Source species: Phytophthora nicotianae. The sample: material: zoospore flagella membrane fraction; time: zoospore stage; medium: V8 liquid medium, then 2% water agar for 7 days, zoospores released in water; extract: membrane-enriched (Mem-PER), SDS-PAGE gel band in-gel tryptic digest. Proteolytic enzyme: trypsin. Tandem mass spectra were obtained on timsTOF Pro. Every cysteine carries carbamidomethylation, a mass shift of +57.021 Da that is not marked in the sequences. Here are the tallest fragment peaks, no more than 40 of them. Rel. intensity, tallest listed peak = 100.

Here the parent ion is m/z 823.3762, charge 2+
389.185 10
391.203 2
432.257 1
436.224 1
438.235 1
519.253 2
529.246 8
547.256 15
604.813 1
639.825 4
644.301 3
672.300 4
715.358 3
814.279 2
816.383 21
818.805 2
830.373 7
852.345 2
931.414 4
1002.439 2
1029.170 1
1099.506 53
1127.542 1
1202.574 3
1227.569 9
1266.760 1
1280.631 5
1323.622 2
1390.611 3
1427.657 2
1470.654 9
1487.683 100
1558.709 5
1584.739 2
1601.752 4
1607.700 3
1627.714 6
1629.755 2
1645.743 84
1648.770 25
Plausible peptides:
1. SAPYQPADPGDDGSLR (prob. 99%)
PTMs: none
Theoretical neutral mass: 1644.7380 Da
Error: -0.1 ppm
Explained intensity: 81%
Bond coverage: 9 of 15
Peak identities:
389.185: int. PYQ
432.257: y4
529.246: b5-18
547.256: b5
644.301: b6
672.300: int. PYQPAD
816.383: y8
830.373: b8
931.414: y9
1002.439: y10
1099.506: y11
1227.569: y12
1390.611: y13
1470.654: y14-17
1487.683: y14
1558.709: y15
1645.743: parent